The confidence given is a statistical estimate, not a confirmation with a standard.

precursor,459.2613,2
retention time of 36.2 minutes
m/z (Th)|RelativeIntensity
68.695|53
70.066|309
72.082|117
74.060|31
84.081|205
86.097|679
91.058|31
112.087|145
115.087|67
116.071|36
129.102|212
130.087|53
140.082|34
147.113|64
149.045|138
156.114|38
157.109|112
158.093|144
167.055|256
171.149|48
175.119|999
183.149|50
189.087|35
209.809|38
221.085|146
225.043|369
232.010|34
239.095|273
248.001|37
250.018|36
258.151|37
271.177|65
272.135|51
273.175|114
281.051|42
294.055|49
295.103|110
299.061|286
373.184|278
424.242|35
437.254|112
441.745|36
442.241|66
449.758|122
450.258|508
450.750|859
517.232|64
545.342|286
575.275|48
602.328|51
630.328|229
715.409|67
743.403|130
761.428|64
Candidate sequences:
* RTDGSIIR [0.98]
Modifications: none | Molecular formula: C37H68N14O13 | Error: -1.1 ppm | Matched intensity: 57% | Organism: Pseudomonas aeruginosa | Observed mass: 916.508 Da | Order taken from the database: T2-D3, G4-S5
Marked peaks:
  74.060 immonium T
  86.097 immonium L/I
  112.087 immonium R-NH3
  157.109 y1-H2O
  158.093 y1-NH3
  175.119 y1
  271.177 y2-NH3
  273.175 y5++
  373.184 b3
  450.258 parent-H2O++
  450.750 parent-NH3++
  517.232 b5
  545.342 y5
  602.328 a6
  630.328 b6
  715.409 a7
  743.403 b7
  761.428 y7

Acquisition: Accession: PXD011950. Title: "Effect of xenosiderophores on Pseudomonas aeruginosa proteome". Species of origin: Pseudomonas aeruginosa PAO1. Sample details: strain: PAO1; material: cell lysate; medium: iron-starvation medium. The enzyme used for digestion was trypsin. The mass spectrometer used for acquisition was Q Exactive.